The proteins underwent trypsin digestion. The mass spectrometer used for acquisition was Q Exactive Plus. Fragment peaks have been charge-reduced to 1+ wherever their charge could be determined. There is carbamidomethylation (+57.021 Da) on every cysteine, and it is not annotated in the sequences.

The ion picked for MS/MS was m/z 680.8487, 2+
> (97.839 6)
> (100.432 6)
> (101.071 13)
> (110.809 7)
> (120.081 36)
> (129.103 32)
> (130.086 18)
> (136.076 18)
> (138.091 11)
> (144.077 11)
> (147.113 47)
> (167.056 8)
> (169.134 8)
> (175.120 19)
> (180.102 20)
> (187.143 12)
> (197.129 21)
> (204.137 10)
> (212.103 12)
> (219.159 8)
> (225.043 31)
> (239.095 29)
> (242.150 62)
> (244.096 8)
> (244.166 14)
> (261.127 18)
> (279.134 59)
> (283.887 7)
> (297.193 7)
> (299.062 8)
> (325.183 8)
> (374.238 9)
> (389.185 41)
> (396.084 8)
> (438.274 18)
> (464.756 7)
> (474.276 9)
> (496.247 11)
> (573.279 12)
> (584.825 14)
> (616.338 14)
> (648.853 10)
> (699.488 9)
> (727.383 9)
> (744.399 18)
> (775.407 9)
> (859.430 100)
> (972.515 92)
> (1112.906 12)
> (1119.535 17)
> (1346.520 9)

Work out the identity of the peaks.
101.071: a2, 129.103: y1-H2O, 130.086: y1-NH3, 147.113: y1, 242.150: b3, 261.127: int LM(+15.99), 374.238: y3, 389.185: b4, 438.274: b5-CH4SO, 616.338: y5, 648.853: parent-CH4SO^2+, 727.383: y6-NH3, 744.399: y6, 859.430: y7, 972.515: y8, 1119.535: y9

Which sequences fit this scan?
- GALM(+15.99)IDQNQNIK	99%

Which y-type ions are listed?
y1, y3, y5, y6, y7, y8 and y9.